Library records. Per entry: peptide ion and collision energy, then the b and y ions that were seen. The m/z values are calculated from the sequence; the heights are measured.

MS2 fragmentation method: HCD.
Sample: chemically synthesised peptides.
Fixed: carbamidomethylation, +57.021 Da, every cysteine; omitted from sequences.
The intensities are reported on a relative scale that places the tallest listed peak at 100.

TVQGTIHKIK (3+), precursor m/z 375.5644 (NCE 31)
147.113	100	y1
201.123	54	b2
260.197	36	y2
263.179	12	y4²⁺
319.721	19	y5²⁺
329.182	6	b3
388.292	44	y3
398.756	35	y7²⁺
462.785	19	y8²⁺
512.319	9	y9²⁺
525.351	57	y4
638.435	15	y5
739.482	10	y6
796.504	35	y7

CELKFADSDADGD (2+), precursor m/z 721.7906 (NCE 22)
134.045	2	y1
191.066	14	y2
290.081	22	b2
306.093	32	y3
377.130	12	y4
403.165	17	b3
492.157	5	y5
531.260	8	b4
533.729	21	b9²⁺
569.248	19	b10²⁺
579.189	11	y6
626.761	100	b11²⁺
655.272	44	b12²⁺
678.328	8	b5
694.216	9	y7
749.365	24	b6
765.253	5	y8
864.392	19	b7
912.322	10	y9
951.424	9	b8
1040.417	12	y10
1066.451	17	b9
1137.488	30	b10
1153.501	11	y11
1252.515	11	b11

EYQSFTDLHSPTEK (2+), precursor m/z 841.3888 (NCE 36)
147.113	20	y1
276.155	22	y2
293.113	14	b2
377.203	17	y3
421.172	10	b3
474.256	100	y4
508.204	4	b4
514.256	2	y9²⁺
561.288	80	y5
631.307	2	y11²⁺
695.336	2	y12²⁺
698.347	35	y6
811.431	27	y7
926.458	16	y8
1027.505	30	y9
1121.490	2	b9
1174.574	18	y10
1208.522	3	b10
1261.606	28	y11
1389.664	3	y12

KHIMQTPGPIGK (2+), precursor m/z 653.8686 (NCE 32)
147.113	23	y1
204.134	44	y2
266.161	29	b2
317.218	3	y3
379.245	25	b3
414.271	16	y4
447.237	5	b8²⁺
471.293	7	y5
495.763	6	b9²⁺
510.286	8	b4
552.305	3	b10²⁺
568.345	80	y6
580.816	5	b11²⁺
589.821	100	y11²⁺
638.344	8	b5
669.393	23	y7
739.392	15	b6
797.452	11	y8
893.466	15	b8
928.492	64	y9
1041.576	63	y10
1103.603	12	b10
1160.625	4	b11
1178.635	9	y11

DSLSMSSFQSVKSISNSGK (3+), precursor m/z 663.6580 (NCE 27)
147.113	8	y1
203.066	7	b2
204.134	4	y2
316.150	4	b3
403.182	6	b4
492.241	3	y5
605.325	4	y6
641.344	7	y12²⁺
649.308	5	b12²⁺
684.859	17	y13²⁺
692.357	6	y7
728.376	54	y14²⁺
793.896	47	y15²⁺
837.412	100	y16²⁺
893.420	5	b17²⁺
893.954	17	y17²⁺
1006.553	7	y10

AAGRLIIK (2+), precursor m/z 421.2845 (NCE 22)
143.081	9	b2
147.113	67	y1
260.197	31	y2
291.690	8	b6²⁺
348.232	4	b7²⁺
350.247	6	y6²⁺
356.204	2	b4
373.281	3	y3
385.766	12	y7²⁺
469.288	4	b5
486.365	1	y4
582.372	68	b6
695.456	100	b7
699.488	15	y6
770.525	3	y7

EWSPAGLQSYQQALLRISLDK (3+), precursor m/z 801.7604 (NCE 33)
147.113	32	y1
262.140	25	y2
316.129	27	b2
375.224	8	y3
403.161	10	b3
462.256	18	y4
575.340	13	y5
724.417	8	y12²⁺
731.441	13	y6
767.933	34	y13²⁺
831.962	49	y14²⁺
844.525	13	y7
888.504	18	y15²⁺
917.015	71	y16²⁺
952.534	46	y17²⁺
957.609	14	y8
1001.060	100	y18²⁺
1044.576	47	y19²⁺
1156.705	18	y10
1284.763	15	y11
1534.859	18	y13

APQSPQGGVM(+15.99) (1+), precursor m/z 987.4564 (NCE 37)
166.053	96	y1
169.097	21	b2
265.122	28	y2
297.156	51	b3
322.143	12	y3
379.165	46	y4
384.188	66	b4
481.241	8	b5
507.223	13	y5
604.276	100	y6
609.299	16	b6
666.321	5	b7
691.308	19	y7
822.410	7	b9
916.419	5	y9

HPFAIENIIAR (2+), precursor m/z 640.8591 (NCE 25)
175.119	4	y1
235.119	69	b2
246.156	1	y2
359.240	1	y3
382.187	3	b3
453.224	1	b4
472.324	1	y4
523.803	1	y9²⁺
566.309	1	b5
572.330	100	y10²⁺
586.367	6	y5
715.410	9	y6
828.494	7	y7
899.531	24	y8
922.478	1	b8
1035.562	1	b9
1046.599	74	y9
1143.652	27	y10

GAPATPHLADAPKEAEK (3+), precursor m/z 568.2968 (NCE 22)
129.066	23	b2
147.113	2	y1
226.119	8	b3
297.156	6	b4
347.193	1	y3
351.195	1	y6²⁺
386.714	13	y7²⁺
398.203	11	b5
444.227	1	y8²⁺
479.746	1	y9²⁺
536.288	2	y10²⁺
550.280	1	b12²⁺
604.817	5	y11²⁺
653.344	52	y12²⁺
678.849	1	b14²⁺
701.383	2	y6
703.867	31	y13²⁺
739.386	29	y14²⁺
745.399	1	b8
772.420	2	y7
778.889	7	b16²⁺
787.912	100	y15²⁺
887.447	1	y8
931.463	2	b10
958.484	2	y9

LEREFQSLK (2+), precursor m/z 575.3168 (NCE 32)
147.113	80	y1
243.134	6	b2
260.197	25	y2
338.177	2	b5²⁺
347.229	26	y3
399.235	6	b3
402.206	11	b6²⁺
445.722	19	b7²⁺
454.253	20	y7²⁺
475.287	4	y4
502.264	1	b8²⁺
518.775	6	y8²⁺
528.278	8	b4
622.356	6	y5
675.346	17	b5
751.398	6	y6
803.405	42	b6
890.437	100	b7
907.500	3	y7
1003.521	64	b8
1036.542	3	y8

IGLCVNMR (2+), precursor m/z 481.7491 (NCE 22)
171.113	23	b2
175.119	3	y1
284.197	18	b3
340.154	12	y5²⁺
396.696	66	y6²⁺
420.202	24	y3
425.207	16	y7²⁺
519.271	39	y4
679.301	90	y5
792.385	24	y6
849.407	100	y7

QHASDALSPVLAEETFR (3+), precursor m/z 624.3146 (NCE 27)
175.119	6	y1
266.125	4	b2
322.187	8	y2
337.162	2	b3
362.175	2	b7²⁺
376.682	1	y6²⁺
405.691	7	b8²⁺
423.235	11	y3
433.224	5	y7²⁺
454.217	13	b9²⁺
503.751	12	b10²⁺
531.285	73	y9²⁺
539.221	1	b5
552.278	22	y4
560.293	4	b11²⁺
574.801	11	y10²⁺
595.812	5	b12²⁺
610.258	23	b6
681.320	55	y5
723.342	36	b7
752.357	100	y6
803.410	10	y15²⁺
810.374	45	b8
865.441	89	y7
964.510	18	y8
1006.495	22	b10
1061.563	36	y9
1119.579	2	b11
1148.595	5	y10